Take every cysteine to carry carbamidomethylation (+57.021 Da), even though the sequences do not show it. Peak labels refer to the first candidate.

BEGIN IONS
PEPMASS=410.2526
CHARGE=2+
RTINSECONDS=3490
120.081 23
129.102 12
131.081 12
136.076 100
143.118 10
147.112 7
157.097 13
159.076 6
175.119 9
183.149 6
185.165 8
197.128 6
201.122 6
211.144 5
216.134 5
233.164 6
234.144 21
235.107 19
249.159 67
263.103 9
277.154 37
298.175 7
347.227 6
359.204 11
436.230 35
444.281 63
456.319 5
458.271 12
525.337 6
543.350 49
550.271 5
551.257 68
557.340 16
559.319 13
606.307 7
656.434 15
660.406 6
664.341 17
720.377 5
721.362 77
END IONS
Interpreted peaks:
* 147.112 = y_1
* 234.144 = y_2
* 347.227 = y_3
* 444.281 = y_4
* 543.350 = y_5
* 656.434 = y_6
* 277.154 = b_2
* 129.102 = y_1-H2O
* 216.134 = y_2-H2O
* 525.337 = y_5-H2O
* 249.159 = a_2
* 183.149 = int(PL-CO)
* 197.128 = int(VP)
* 201.122 = int(LS)
* 211.144 = int(PL)
* 298.175 = int(PLS)
* 136.076 = Y immonium
Likeliest peptide: YLVPLSK 0.99
Mods: none; Molecular formula: C40H66N8O10; Share of listed intensity explained: 52%; Precursor neutral mass: 818.491 Da; Residues the ladder does not order: none

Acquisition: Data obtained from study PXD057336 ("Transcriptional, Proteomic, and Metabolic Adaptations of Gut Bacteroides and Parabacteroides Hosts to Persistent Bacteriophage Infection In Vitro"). Digestion was done with trypsin. Fragmentation was carried out by HCD, with Orbitrap Exploris 480 as the instrument.